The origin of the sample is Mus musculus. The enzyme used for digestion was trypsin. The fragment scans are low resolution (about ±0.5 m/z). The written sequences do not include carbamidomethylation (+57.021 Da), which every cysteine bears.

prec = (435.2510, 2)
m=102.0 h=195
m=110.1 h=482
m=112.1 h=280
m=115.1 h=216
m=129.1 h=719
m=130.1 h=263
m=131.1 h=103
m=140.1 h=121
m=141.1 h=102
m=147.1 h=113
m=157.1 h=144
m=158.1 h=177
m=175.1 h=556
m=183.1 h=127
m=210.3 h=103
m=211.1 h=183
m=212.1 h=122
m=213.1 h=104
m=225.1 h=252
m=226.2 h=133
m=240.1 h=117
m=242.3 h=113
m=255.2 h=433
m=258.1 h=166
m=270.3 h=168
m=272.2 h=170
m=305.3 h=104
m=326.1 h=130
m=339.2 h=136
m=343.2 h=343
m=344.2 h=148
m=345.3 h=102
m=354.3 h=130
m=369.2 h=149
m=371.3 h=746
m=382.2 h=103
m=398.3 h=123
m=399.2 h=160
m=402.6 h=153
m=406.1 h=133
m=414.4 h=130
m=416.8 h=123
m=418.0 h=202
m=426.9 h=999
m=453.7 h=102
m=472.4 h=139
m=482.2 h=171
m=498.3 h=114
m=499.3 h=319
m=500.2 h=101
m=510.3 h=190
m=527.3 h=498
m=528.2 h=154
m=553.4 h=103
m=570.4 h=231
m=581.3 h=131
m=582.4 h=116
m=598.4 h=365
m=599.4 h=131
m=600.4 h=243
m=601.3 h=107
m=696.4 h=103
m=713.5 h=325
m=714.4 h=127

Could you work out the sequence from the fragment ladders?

The precursor is at m/z 435.2510, its charge is 2+, and its neutral mass is 868.487 Da.

y series | from C-terminus | start H2O + H+ (19.018):
y1 175.1: +156.1 = R
y2 272.2: +97.1 = P
y3 343.2: +71.0 = A
y4 472.4: +129.2 = E
y5 600.4: +128.0 = K/Q
y6 713.5: +113.1 = L/I
Intact peptide (MH+) less the final y ion: 156.0 = R

We read the b series from the N-terminus, starting from a proton (1.007):
b2 270.3: +269.3 = a mass that would fit L/I + R
b3 398.3: +128.0 = K/Q
b4 527.3: +129.0 = E
b5 598.4: +71.1 = A
From: last b ion; to: whole peptide (MH+ - H2O); difference: 253.1 = a mass that would fit P + R

Match = RLQEAPR, mass (calc.) = 868.488 Da. These steps cannot tell L from I or K from Q.

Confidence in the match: confident
Assignments:
129.1	a1
157.1	y1-H2O
175.1	y1
242.3	a2
255.2	y2-NH3 or b4-H2O(2+)
270.3	b2
272.2	y2
343.2	y3
398.3	b3
472.4	y4
510.3	b4-NH3
527.3	b4
528.2	b4 M+1
581.3	b5-NH3
598.4	b5
599.4	b5 M+1
600.4	y5
601.3	y5 M+1
696.4	y6-NH3
713.5	y6
714.4	y6 M+1